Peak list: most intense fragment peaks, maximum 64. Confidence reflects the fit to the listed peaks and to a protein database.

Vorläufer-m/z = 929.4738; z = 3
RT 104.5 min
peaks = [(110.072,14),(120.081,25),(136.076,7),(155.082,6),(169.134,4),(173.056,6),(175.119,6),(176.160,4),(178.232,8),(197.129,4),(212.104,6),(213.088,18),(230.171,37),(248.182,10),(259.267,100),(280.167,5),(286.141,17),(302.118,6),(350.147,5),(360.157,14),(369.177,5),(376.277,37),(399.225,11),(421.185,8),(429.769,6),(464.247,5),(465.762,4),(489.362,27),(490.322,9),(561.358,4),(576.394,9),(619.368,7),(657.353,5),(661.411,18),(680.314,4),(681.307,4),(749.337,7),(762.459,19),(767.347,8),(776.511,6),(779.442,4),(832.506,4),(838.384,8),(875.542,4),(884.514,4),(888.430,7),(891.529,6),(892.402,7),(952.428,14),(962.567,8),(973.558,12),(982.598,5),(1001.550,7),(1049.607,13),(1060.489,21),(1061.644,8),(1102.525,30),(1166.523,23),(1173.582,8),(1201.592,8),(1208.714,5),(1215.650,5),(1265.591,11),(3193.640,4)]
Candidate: [+229.1629]-M[+15.9949]DSTSANVDVPDFLSSLTGDIK[+229.1629]
Conf.: almost certain, 99%
Modified residues: a TMT 6/10/11-plex tag on the N-terminus, oxidation on M1 and a TMT 6/10/11-plex tag on K22 | Mass error: -3.6 ppm | Intensity explained: 47% | Bonds covered: 13 of 21 | Species: Bacillus subtilis | Neutral mass: 2785.400 Da | Order not shown by the fragments: M1-T4, V8-D9, P11-L14, G19-D20
What each peak is: immonium F 120.08, whole tag 230.17, int. GDI 286.14, int. PDF 360.16, y1 376.28, y2 489.36, y4 661.41, b4 680.31, b5-H2O 749.34, y5 762.46, b5 767.35, b6 838.38, y6 875.54, b7-CH4SO 888.43, b7 952.43, y7 962.57, y17-H2O 2+ 1001.55, y8 1049.61, b9-CH4SO 1102.53, b9 1166.52, b10-CH4SO 1201.59, b10 1265.59

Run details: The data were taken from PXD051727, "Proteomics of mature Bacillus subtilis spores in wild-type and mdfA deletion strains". Derived from Bacillus subtilis PY79. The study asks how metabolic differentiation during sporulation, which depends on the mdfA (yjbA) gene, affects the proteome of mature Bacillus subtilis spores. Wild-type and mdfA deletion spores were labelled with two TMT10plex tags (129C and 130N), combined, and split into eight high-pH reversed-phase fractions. Enzymatic digestion was performed using trypsin. The peptides were measured on Orbitrap Fusion.